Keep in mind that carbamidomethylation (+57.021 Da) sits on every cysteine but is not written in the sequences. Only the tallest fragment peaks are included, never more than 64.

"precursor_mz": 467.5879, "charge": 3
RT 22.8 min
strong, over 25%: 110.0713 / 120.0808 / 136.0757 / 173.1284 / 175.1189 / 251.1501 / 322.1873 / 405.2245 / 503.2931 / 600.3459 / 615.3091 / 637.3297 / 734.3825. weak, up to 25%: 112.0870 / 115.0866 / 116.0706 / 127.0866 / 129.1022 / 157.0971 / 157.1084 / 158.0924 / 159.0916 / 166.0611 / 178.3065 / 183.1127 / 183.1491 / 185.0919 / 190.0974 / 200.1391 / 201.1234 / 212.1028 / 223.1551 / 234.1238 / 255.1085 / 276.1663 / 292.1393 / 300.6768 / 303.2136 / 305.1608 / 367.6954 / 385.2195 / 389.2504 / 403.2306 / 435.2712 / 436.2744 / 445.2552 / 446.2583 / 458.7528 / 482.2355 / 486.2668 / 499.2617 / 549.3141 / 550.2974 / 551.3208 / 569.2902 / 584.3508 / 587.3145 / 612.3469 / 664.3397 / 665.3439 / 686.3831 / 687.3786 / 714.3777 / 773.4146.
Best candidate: DRLTEVSPNLTR
Match probability: 0.99
Modifications: none; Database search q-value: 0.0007; Taxon: Scylla paramamosain; Precursor neutral mass: 1399.742 Da
What each peak is: 112.0870 = imm R-NH3 | 157.1084 = y1-H2O | 158.0924 = y1-NH3 | 175.1189 = y1 | 255.1085 = b2-NH3 | 276.1663 = y2 | 300.6768 = y5++ | 385.2195 = b3 | 389.2504 = y3 | 486.2668 = b4 | 503.2931 = y4 | 587.3145 = a5 | 600.3459 = y5 | 615.3091 = b5 | 686.3831 = a6 | 687.3786 = y6 | 714.3777 = b6

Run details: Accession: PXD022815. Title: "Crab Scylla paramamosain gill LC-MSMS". The origin of the sample is Scylla paramamosain. Proteins were subjected to digestion with trypsin. Fragmentation by HCD; spectra measured on Orbitrap Fusion Lumos.